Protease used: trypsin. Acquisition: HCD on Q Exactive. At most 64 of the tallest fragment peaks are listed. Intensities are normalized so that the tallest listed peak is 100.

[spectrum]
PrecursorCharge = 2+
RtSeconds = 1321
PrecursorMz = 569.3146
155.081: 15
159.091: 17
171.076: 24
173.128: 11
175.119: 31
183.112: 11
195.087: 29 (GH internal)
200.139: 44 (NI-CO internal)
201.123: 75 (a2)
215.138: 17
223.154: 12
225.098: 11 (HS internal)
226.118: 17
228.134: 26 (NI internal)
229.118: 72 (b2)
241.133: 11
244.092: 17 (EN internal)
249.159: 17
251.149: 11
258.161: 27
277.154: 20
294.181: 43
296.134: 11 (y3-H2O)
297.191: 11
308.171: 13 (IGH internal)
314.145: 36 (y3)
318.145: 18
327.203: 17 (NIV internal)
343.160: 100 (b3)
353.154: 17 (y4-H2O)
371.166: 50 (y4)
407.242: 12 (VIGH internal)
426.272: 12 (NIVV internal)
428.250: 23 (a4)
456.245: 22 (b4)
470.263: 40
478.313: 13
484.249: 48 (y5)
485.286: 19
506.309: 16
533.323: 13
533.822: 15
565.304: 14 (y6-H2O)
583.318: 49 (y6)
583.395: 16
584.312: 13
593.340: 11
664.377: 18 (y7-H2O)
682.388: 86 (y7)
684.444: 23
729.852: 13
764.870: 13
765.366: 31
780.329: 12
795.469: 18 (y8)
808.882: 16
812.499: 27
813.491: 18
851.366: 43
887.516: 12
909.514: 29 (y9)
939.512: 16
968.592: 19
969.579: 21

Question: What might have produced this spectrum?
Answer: VENIVVIGHSA (99%)

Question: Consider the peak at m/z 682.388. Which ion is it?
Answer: m/z 682.388 = y7; the last 7 residues (VVIGHSA), charge 1+.

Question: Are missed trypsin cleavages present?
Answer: None were missed.

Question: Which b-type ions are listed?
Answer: b2, b3 and b4.